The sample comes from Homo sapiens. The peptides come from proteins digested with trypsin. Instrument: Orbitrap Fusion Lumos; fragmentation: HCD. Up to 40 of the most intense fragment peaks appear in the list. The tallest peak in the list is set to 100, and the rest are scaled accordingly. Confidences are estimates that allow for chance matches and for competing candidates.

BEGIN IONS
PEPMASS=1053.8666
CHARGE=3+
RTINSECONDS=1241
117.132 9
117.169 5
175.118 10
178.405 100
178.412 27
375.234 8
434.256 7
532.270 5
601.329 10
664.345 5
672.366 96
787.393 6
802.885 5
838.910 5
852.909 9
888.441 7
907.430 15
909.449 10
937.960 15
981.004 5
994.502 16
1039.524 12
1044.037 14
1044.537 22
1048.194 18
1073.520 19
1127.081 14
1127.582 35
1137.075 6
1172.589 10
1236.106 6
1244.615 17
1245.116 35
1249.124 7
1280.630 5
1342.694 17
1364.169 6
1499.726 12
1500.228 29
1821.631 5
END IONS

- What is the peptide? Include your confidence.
  [TMTpro]-ETEQDRPSQNNTIGLVGQTDAPEVTR
ID confidence: almost certain, 99%

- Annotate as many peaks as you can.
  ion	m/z
y1	175.12
y3	375.23
b1	434.26
b6++	532.27
y5	601.33
b3	664.35
y6	672.37
y7	787.39
b12++	852.91
y8	888.44
b5	907.43
b13++	909.45
b14++	937.96
b15++	994.50
b16++	1044.04
b16++ isotope	1044.54
prec-NH3+++	1048.19
y10	1073.52
y21++	1127.08
y21++ isotope	1127.58
y11	1172.59
b20-NH3++	1236.11
b20++	1244.62
b20++ isotope	1245.12
y13	1342.69